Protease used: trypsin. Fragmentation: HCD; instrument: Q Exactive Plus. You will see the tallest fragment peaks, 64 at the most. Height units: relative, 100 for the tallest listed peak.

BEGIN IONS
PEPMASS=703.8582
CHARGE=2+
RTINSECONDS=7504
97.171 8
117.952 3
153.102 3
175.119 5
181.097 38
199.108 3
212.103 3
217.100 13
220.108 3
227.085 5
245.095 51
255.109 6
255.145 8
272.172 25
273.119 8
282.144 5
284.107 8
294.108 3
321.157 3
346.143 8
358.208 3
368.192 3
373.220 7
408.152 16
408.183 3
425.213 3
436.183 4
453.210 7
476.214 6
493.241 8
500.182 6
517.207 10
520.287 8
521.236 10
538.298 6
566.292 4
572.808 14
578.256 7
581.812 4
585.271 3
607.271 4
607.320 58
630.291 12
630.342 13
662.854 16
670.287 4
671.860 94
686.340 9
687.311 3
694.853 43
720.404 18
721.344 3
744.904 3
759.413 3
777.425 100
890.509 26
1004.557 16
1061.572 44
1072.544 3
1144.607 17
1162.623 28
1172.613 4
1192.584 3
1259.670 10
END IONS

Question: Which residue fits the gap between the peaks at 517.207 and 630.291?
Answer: The residue matching the gap of 113.084 is leucine or isoleucine (L/I), residue mass 113.084.

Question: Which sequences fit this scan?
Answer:
  M[Oxidation]PTGNIGISFTPR [99%]

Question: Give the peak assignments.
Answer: 175.119 -> y1, 181.097 -> b2-CH4SO, 199.108 -> internal PT, 217.100 -> a2, 227.085 -> b2-H2O, 245.095 -> b2, 255.109 -> internal TGN-H2O, 255.145 -> y2-NH3, 272.172 -> y2, 273.119 -> internal TGN, 282.144 -> b3-CH4SO, 346.143 -> b3, 373.220 -> y3, 453.210 -> b5-CH4SO, 500.182 -> b5-NH3, 517.207 -> b5, 520.287 -> y4, 566.292 -> b6-CH4SO, 572.808 -> y11-H2O^2, 581.812 -> y11^2, 607.320 -> y5, 630.291 -> b6, 630.342 -> y12^2, 670.287 -> b7-NH3, 671.860 -> parent-CH4SO^2, 687.311 -> b7, 694.853 -> parent-H2O^2, 720.404 -> y6, 759.413 -> y7-H2O, 777.425 -> y7, 890.509 -> y8, 1004.557 -> y9, 1061.572 -> y10, 1144.607 -> y11-H2O, 1162.623 -> y11, 1259.670 -> y12

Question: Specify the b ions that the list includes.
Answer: b2, b3, b5, b6 and b7.

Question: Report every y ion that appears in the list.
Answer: y1, y2, y3, y4, y5, y6, y7, y8, y9, y10, y11 and y12.

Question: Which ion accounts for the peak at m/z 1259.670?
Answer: At m/z 1259.670: y12, corresponding to the last 12 residues (PTGNIGISFTPR), charge 1+.